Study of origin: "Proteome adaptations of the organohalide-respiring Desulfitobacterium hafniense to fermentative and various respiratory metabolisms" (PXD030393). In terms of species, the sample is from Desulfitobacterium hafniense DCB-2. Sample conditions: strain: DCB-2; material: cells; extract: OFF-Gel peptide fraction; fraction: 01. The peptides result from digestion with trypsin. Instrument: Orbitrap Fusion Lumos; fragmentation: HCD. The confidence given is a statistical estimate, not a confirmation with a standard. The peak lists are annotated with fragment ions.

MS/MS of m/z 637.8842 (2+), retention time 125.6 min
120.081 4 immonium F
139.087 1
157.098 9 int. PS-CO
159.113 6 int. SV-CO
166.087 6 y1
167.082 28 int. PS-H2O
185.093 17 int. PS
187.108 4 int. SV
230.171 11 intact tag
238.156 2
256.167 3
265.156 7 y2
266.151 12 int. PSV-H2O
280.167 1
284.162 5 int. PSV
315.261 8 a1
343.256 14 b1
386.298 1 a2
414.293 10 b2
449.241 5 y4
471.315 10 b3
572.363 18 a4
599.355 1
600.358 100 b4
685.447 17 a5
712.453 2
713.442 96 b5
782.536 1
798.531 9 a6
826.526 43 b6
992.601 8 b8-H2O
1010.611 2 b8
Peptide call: [TMT6plex]-IAGELLPSVF
Confidence in the match: 99%
Competing matches: none
PTMs: a TMT 6/10/11-plex tag on the N-terminus
Calculated monoisotopic mass: 1273.7485 Da
Bonds covered: 8 of 9
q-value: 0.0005
Source protein: Pyruvate:ferredoxin oxidoreductase (Dhaf_0054, B8FY18)
Observed mass: 1273.754 Da
Order not shown by the fragments: P7-S8